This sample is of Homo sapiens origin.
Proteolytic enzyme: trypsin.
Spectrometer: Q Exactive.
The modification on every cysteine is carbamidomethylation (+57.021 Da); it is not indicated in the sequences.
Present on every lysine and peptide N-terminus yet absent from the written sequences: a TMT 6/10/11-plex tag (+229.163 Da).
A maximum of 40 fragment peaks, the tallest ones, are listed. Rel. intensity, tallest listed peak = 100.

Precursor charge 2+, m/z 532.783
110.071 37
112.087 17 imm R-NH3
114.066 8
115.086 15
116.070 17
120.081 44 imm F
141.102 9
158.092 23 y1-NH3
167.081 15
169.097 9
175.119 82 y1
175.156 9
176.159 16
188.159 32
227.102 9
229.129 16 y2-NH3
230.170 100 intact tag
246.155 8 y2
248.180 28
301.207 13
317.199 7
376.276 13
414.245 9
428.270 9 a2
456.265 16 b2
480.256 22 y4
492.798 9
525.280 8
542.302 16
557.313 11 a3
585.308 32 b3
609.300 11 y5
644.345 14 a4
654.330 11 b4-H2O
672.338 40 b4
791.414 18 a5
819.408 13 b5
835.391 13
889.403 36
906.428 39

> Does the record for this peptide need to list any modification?
No, none.

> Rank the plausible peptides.
  PEESFAR (prob. 0.98)